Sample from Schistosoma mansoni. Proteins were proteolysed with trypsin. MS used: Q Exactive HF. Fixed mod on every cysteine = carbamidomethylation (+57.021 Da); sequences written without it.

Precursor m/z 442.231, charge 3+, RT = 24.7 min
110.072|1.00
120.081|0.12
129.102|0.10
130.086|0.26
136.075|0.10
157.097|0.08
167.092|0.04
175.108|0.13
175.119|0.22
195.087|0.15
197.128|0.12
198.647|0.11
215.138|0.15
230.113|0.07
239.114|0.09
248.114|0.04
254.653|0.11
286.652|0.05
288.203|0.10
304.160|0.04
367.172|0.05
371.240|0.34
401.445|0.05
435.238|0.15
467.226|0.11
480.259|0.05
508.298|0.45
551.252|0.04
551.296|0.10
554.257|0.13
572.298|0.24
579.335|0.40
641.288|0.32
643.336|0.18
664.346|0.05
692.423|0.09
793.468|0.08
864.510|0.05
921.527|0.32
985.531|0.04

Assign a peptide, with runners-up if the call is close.
TTHGATLAHM[Oxidation]IR, 99%

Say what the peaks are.
175.119 y1+ +R, 288.203 y2+ +I, 435.238 y3+ +M[Oxidation], 572.298 y4+ +H, 286.652 y4++, 643.336 y5+ +A, 985.531 y9+, 371.240 y3-CH4SO+, 508.298 y4-CH4SO+, 254.653 y4-CH4SO++, 579.335 y5-CH4SO+, 692.423 y6-CH4SO+, 793.468 y7-CH4SO+, 864.510 y8-CH4SO+, 921.527 y9-CH4SO+, 551.252 b6-H2O+, 664.346 b7-H2O+, 175.108 a2+, 230.113 internal GAT, 367.172 internal THGA, 110.072 imm H

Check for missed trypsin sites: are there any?
Missed cleavages: none.